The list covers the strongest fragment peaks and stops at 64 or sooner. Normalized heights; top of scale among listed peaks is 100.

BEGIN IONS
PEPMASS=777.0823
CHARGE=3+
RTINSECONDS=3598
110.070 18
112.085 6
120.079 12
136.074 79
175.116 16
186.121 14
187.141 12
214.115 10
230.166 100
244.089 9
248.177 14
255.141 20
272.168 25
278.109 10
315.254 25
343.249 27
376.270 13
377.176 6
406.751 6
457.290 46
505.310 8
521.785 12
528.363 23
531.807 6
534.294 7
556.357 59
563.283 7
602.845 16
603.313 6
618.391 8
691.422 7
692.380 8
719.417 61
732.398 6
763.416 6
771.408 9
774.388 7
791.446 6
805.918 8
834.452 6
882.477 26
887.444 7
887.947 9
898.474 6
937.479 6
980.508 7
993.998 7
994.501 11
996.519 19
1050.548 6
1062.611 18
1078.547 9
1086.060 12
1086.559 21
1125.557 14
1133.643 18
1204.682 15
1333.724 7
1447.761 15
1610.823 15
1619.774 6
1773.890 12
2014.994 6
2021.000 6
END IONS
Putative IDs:
- [+229.1629]-INVYYNEAAGNK[+229.1629]YVPR	0.99
Modified residues: a TMT 6/10/11-plex tag on the N-terminus and a TMT 6/10/11-plex tag on K12
Elemental formula: C101[13C]8H167N25[15N]2O29
Error: -16.4 ppm
Cleavages seen: 13 of 15
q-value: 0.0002
Residues the ladder does not order: G10-K12
Peak annotations: y1 (175.116), y2 (272.168), y3^2+ (186.121), y4 (534.294), y7 (1062.611), y7^2+ (531.807), y8 (1133.643), y9 (1204.682), y9^2+ (602.845), y10 (1333.724), y11 (1447.761), y12 (1610.823), y12^2+ (805.918), y13 (1773.890), y13^2+ (887.444), y15^2+ (993.998), b1 (343.249), b2 (457.290), b3 (556.357), b4 (719.417), b5 (882.477), b6 (996.519), b7 (1125.557), b12^2+ (898.474), y2-NH3 (255.141), a1 (315.254), a3 (528.363), a4 (691.422), p-NH3^3+ (771.408), int NV (214.115), int NE (244.089), int YN (278.109), int NVY (377.176), int GNK[+229.1629]Y (692.380), Imm-R-NH3 (112.085), Imm-Y (136.074), cleaved tag (230.166), y13^2+ isotope (887.947), y15^2+ isotope (994.501)

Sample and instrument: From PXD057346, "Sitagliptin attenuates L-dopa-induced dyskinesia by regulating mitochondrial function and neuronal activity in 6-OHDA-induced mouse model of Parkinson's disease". Taxonomy: Mus musculus. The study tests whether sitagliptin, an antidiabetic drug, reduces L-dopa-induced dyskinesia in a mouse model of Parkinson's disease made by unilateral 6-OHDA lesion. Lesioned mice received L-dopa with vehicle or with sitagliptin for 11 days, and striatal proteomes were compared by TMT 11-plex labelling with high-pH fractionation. Digestion protease: trypsin. Which instrument and fragmentation? Orbitrap Exploris 240 and HCD.